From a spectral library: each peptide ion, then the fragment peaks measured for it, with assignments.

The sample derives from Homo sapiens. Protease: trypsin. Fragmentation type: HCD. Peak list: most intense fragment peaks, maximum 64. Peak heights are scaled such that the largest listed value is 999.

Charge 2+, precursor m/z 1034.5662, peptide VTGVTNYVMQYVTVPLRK
101.0710,"77" Q immonium
110.0714,"106"
120.0805,"141"
129.1019,"97" y1-H2O
136.0753,"143" Y immonium
137.1161,"79"
173.1280,"84" a2
175.1182,"83"
201.1225,"139" b2
216.0971,"336" int. TN
240.1336,"199" b3-H2O
258.1445,"140" b3
329.1808,"337"
329.2185,"170" a4
341.1819,"69"
357.2145,"111" b4
379.1617,"70" int. TNY
385.2556,"66"
513.3494,"895" y4
555.2772,"76" b6-NH3
612.4210,"118" y5
618.2873,"71"
636.2966,"66"
713.4664,"286" y6
717.3555,"75" b7-H2O
718.3397,"149" b7-NH3
719.3565,"94"
735.3611,"129" b7
797.9224,"999"
812.5258,"125" y7
834.4276,"93" b8
934.4940,"84" y16(2+)
950.4907,"72"
953.7841,"93"
954.1231,"125"
954.4565,"159"
966.4886,"70"
975.5969,"235" y8
983.4927,"69"
984.5010,"70"
985.5229,"76"
986.5084,"64"
1026.0599,"115" precursor-NH3(2+)
1027.0427,"66"
1031.4878,"75"
1036.5120,"129"
1041.5190,"71"
1070.5327,"90"
1093.5227,"77" b10
1103.6611,"205" y9
1170.6224,"70"
1215.6125,"66"
1216.6118,"71"
1227.5612,"70"
1234.6956,"405" y10
1271.6096,"71"
1333.7736,"274" y11
1334.7722,"292" y11 iso1
1496.8341,"143" y12
1497.8110,"197"
1594.8466,"479"
1610.8677,"127" y13
1711.9244,"119" y14
1712.9299,"163" y14 iso1
Confidence: 99%

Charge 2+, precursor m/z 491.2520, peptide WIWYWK
101.0713,"35"
102.0555,"137"
103.0394,"33"
104.0533,"55"
110.0719,"127"
113.0600,"33"
115.0870,"63"
120.0811,"456"
129.1024,"475" y1-H2O
130.0651,"394"
130.0863,"158" y1-NH3
131.0705,"142"
132.0811,"314"
133.0862,"313"
136.0758,"294" Y immonium
141.1021,"84"
143.0817,"53"
147.1127,"307" y1
159.0770,"130"
159.0915,"999" W immonium
170.0602,"315"
173.1285,"121"
175.0961,"96"
175.1192,"73"
177.1007,"279"
177.1151,"32"
183.1131,"70"
185.1653,"80"
187.0715,"76"
187.0871,"155"
198.1273,"58"
199.1806,"57"
200.1430,"168"
201.1236,"138"
205.0964,"116"
227.1545,"114"
232.1407,"249"
255.1490,"432"
272.1757,"937" a2
283.1434,"81"
283.1759,"33"
288.1703,"79"
298.1570,"65"
300.1710,"162" b2
315.1791,"34" y2-H2O
316.1654,"65" y2-NH3
322.1547,"205"
333.1919,"620" y2
350.1503,"243"
351.1584,"65"
412.1985,"156"
441.2284,"86"
446.2329,"34"
463.2344,"68" int. IWY
468.7436,"179"
496.2550,"257" y3
536.2277,"34" int. WYW
575.3150,"96"
640.8365,"63"
676.3546,"89"
682.3340,"541" y4
795.4191,"203" y5
823.3861,"83"
877.4979,"53"
Confidence: 99%

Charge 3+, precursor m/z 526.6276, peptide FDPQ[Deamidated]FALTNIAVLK
101.0712,"51"
102.0553,"56"
110.0717,"107"
120.0811,"999" F immonium
129.1026,"164" y1-H2O
130.0654,"85"
130.0865,"122" y1-NH3
136.0757,"216"
137.1166,"107"
143.1178,"83" int. AV-CO
147.1129,"194" y1
157.0974,"31"
157.1342,"39" int. AL-CO
159.0771,"47"
159.0918,"121"
170.0596,"40"
171.1129,"36" int. AV
173.0925,"34"
173.1282,"46"
175.1190,"54"
183.1124,"42"
183.1496,"36"
185.1291,"211" int. AL
185.1649,"35"
191.1178,"36"
199.1072,"104" int. PQ[Deamidated]-CO
199.1801,"39"
200.1397,"183" int. NI-CO
201.1235,"87"
215.1391,"44" int. LT
216.0985,"92" int. TN
217.0986,"194"
227.1031,"353" int. PQ[Deamidated]
227.1756,"46"
228.1342,"103" int. NI
235.1070,"195" a2
260.1977,"191" y2
263.1029,"98" b2
263.1400,"38"
299.1727,"42" int. NIA
314.1285,"96"
328.6279,"32"
329.1811,"48" int. LTN
341.2495,"32"
359.2661,"89" y3
374.1719,"204" int. PQ[Deamidated]F
382.2046,"36"
395.2648,"51"
430.3026,"178" y4
445.2078,"110" int. PQ[Deamidated]FA
500.3511,"41"
508.3455,"48"
509.2525,"34"
543.3839,"109" y5
558.2902,"45" int. PQ[Deamidated]FAL
612.3684,"33"
629.3972,"41"
636.2642,"110" b5
643.3884,"41"
657.4331,"186" y6
700.4263,"36"
707.3069,"216" b6
758.4722,"227" y7
871.5541,"37" y8
Confidence: 98%

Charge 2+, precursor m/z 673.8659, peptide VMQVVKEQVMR
101.0710,"406" Q immonium
104.0528,"97" M immonium
110.0713,"122"
120.0804,"130"
129.1019,"171"
133.1267,"113"
136.0753,"764"
147.0758,"86"
155.1169,"287"
157.0968,"308"
175.0701,"82"
175.1185,"233" y1
185.0915,"240"
192.1007,"143"
200.1391,"95" int. QV-CO
203.1203,"447" a2
228.1337,"131" int. QV
231.1157,"222" b2
237.1225,"147"
246.1264,"83"
251.1505,"105"
260.1053,"196" int. MQ
265.1169,"93"
320.1235,"150"
359.1736,"838" b3
458.2421,"264" b4
494.7827,"84" y8(2+)
533.2855,"211" y4
549.3033,"95"
549.8061,"224" y9-H2O(2+)
550.3026,"349" y9-NH3(2+)
558.8126,"360" y9(2+)
624.3322,"449" y10(2+)
644.3221,"85" y5-H2O
644.6529,"87"
657.8173,"80"
658.3203,"98"
662.3258,"382" y5
665.3497,"109" precursor-NH3(2+)
679.3638,"118"
727.3958,"321"
729.3939,"125"
729.8836,"132"
731.3663,"141"
731.8592,"203"
772.9017,"149"
773.4008,"180" y6-NH3
790.4220,"822" y6
794.3630,"95"
804.9006,"180"
805.3964,"261"
816.4219,"227"
816.9166,"270"
821.8680,"91"
840.4196,"150"
840.9163,"196"
873.9297,"95"
874.4271,"153"
889.4879,"999" y7
917.4474,"253"
917.9461,"355"
922.4426,"120"
988.5581,"604" y8
1116.6130,"392" y9
Confidence: 99%

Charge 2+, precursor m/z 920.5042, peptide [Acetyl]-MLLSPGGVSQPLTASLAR
119.4060,"16"
134.0052,"17"
155.0816,"29" int. PG
175.1188,"42" y1
199.1802,"24" int. LL-CO
201.1235,"109" int. LS
212.1012,"40" int. PGG
216.0978,"21" int. SQ
227.1756,"22" int. LL
246.1556,"44" y2
262.9859,"28"
272.9688,"119"
280.4026,"24"
283.1474,"26"
283.1759,"191"
283.2033,"20"
287.1423,"841" b2
289.1384,"27"
294.9512,"304"
296.1960,"39" int. LLS-H2O
311.1712,"142" int. PGGV
314.2062,"185" int. LLS
335.1712,"31"
346.9572,"37"
359.2390,"27" y3
370.2086,"43"
370.2964,"28"
372.2315,"46" a3
380.1908,"28"
398.2041,"154" int. PGGVS
400.2253,"440" b3
444.9482,"25"
446.2709,"108" y4
463.4969,"33"
470.2536,"28"
487.2584,"290" b4
517.3046,"123" y5
526.2609,"143" int. PGGVSQ
618.3569,"43" y6
624.3694,"32"
668.8738,"42"
677.3778,"557" y14(2+)
711.8815,"44" y15-H2O(2+)
720.8912,"114" y15(2+)
828.4931,"722" y8
956.5554,"121" y9
973.7281,"33"
1043.5846,"606" y10
1135.1161,"30"
1142.6357,"40"
1199.6675,"101" y12
1256.7000,"160" y13
1353.7500,"999" y14
1440.7739,"221" y15
1441.7666,"231" y15 iso1
1442.7878,"44"
1808.7560,"32"
1844.6746,"39"
1899.4911,"36"
Confidence: 99%